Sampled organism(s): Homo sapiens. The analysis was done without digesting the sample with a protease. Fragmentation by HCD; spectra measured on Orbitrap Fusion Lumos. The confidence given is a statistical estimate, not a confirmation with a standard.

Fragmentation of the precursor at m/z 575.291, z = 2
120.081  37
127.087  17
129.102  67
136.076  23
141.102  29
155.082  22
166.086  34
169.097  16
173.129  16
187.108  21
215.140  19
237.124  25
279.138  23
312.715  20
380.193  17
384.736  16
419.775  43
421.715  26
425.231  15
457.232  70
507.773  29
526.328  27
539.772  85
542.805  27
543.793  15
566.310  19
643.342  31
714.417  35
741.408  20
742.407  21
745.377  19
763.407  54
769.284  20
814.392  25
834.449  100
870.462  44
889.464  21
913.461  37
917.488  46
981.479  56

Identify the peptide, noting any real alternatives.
{"APM[Oxidation]AAERAVAF": "99%"}

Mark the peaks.
- 120.08: F immonium
- 141.10: a2
- 166.09: y1
- 169.10: b2
- 237.12: y2
- 457.23: b9^2
- 507.77: y10-CH4SO^2
- 539.77: y10^2
- 763.41: y7
- 814.39: b8
- 834.45: y8
- 913.46: b9
- 917.49: y9-CH4SO
- 981.48: y9

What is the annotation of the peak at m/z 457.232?
The signal at m/z 457.232 is annotated b9^2: the first 9 residues (APMAAERAV), charge 2+.

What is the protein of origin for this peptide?
Nuclear receptor subfamily 2 group F member 6 (NR2F6, P10588), residues 268 to 278.

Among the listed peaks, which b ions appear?
b2, b8 and b9.

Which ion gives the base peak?
That's y8 at m/z 834.449, in other words the last 8 residues (AAERAVAF), charge 1+.